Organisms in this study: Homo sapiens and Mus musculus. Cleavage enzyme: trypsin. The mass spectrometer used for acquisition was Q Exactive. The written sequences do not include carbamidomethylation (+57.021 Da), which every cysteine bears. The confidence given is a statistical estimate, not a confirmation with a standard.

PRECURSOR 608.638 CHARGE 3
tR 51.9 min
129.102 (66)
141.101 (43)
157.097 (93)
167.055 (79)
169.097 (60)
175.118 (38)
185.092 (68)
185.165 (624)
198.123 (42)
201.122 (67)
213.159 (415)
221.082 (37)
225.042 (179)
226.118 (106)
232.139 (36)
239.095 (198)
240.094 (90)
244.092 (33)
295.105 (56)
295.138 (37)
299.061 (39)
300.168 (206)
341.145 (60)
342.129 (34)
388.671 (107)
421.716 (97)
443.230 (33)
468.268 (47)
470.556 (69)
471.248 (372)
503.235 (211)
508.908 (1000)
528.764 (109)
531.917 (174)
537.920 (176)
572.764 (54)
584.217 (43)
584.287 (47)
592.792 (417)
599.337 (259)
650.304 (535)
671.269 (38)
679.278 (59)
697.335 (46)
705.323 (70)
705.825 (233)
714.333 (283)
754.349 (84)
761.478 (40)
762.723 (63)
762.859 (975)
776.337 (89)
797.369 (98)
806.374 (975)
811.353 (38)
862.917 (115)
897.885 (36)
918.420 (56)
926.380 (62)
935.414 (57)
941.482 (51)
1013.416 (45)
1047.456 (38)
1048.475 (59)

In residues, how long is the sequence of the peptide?
Residue count: 16.

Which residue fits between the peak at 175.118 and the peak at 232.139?
The gap amounts to 57.021; the matching residue is glycine (G) at residue mass 57.021.

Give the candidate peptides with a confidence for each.
VLSPQDQDVQDNPRGR
Estimated confidence: 0.99

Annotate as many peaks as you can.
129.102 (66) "n/a"
141.101 (43) "n/a"
157.097 (93) "internal-SP-28"
167.055 (79) "n/a"
169.097 (60) "n/a"
175.118 (38) "y1"
185.092 (68) "internal-SP"
185.165 (624) "a2"
198.123 (42) "internal-PQ-28"
201.122 (67) "internal-LS"
213.159 (415) "b2"
221.082 (37) "n/a"
225.042 (179) "n/a"
226.118 (106) "internal-PQ"
232.139 (36) "y2"
239.095 (198) "n/a"
240.094 (90) "n/a"
244.092 (33) "internal-QD"
295.105 (56) "n/a"
295.138 (37) "n/a"
299.061 (39) "n/a"
300.168 (206) "y5(2+)"
341.145 (60) "internal-PQD"
342.129 (34) "n/a"
388.671 (107) "n/a"
421.716 (97) "y7(2+)"
443.230 (33) "n/a"
468.268 (47) "y4-17"
470.556 (69) "n/a"
471.248 (372) "y8(2+)"
503.235 (211) "n/a"
508.908 (1000) "y13(3+)"
528.764 (109) "y9(2+)"
531.917 (174) "n/a"
537.920 (176) "y14(3+)"
572.764 (54) "n/a"
584.217 (43) "n/a"
584.287 (47) "n/a"
592.792 (417) "y10(2+)"
599.337 (259) "y5"
650.304 (535) "y11(2+)"
671.269 (38) "n/a"
679.278 (59) "n/a"
697.335 (46) "y6-17"
705.323 (70) "y12-18(2+)"
705.825 (233) "y12-17(2+)"
714.333 (283) "y12(2+)"
754.349 (84) "y13-17(2+)"
761.478 (40) "n/a"
762.723 (63) "n/a"
762.859 (975) "y13(2+)"
776.337 (89) "n/a"
797.369 (98) "y14-18(2+)"
806.374 (975) "y14(2+)"
811.353 (38) "n/a"
862.917 (115) "y15(2+)"
897.885 (36) "n/a"
918.420 (56) "n/a"
926.380 (62) "n/a"
935.414 (57) "n/a"
941.482 (51) "y8"
1013.416 (45) "n/a"
1047.456 (38) "n/a"
1048.475 (59) "n/a"